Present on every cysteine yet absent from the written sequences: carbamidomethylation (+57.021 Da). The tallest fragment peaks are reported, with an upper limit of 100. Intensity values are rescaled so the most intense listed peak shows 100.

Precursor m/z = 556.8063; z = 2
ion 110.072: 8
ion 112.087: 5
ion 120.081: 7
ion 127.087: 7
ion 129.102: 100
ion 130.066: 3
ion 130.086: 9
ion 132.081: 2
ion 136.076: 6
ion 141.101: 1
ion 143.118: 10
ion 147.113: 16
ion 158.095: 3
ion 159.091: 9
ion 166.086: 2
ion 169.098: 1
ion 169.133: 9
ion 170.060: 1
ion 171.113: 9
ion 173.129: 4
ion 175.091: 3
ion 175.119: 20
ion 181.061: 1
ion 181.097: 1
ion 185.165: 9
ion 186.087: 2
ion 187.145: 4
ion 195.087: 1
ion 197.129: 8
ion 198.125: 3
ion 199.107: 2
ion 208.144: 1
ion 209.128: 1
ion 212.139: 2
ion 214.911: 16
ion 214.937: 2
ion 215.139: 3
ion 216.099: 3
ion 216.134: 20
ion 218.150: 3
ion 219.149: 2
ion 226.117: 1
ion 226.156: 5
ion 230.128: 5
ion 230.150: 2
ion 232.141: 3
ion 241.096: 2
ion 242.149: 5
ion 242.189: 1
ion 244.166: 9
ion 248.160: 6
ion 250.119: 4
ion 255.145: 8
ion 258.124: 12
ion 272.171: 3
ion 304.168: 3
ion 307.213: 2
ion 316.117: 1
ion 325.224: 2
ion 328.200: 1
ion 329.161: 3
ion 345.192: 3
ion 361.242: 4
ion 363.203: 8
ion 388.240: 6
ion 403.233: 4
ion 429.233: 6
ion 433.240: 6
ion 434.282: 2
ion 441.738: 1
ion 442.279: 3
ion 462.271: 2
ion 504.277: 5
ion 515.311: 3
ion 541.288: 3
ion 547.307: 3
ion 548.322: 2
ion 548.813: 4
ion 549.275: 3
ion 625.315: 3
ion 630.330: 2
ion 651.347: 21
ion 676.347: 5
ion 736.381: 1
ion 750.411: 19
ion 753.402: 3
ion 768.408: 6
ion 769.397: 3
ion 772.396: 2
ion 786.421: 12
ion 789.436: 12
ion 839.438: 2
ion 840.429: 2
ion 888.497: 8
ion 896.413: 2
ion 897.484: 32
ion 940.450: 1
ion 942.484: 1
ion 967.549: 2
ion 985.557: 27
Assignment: SKFVFASQAK (0.99)
Calculated mass: 1111.6026 Da
Matched intensity: 41%
Cleavages seen: 7 of 9
Protein: CRAL-TRIO domain-containing protein (LOC100838457, I1HTV9)
Protein positions: 436-445
Organism: Brachypodium distachyon
Order taken from the database: S1-K2, S7-Q8
Peak annotations:
129.10	y1-H2O
897.48	y8
651.35	y6
216.13	b2
750.41	y7
147.11	y1
130.09	y1-NH3
363.20	b3
120.08	imm. F
433.24	y4
504.28	y5
345.19	b3-H2O
198.13	b2-H2O
218.15	y2
462.27	b4
199.11	b2-NH3
328.20	y3-H2O

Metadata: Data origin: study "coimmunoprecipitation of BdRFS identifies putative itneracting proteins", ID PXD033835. organism=Brachypodium distachyon. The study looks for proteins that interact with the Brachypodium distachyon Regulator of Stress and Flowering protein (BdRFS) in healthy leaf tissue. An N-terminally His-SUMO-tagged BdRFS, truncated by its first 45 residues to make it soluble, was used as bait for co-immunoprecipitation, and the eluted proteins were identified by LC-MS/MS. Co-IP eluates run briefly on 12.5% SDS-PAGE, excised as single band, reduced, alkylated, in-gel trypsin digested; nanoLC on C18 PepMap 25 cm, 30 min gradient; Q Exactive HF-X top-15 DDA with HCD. The sample: material: leaf; health: healthy; extract: co-immunoprecipitation eluate, in-gel trypsin digest. Proteolysis: trypsin. Peaks come from MaxQuant's processed lists, in which most multiply charged fragments are given as 1+.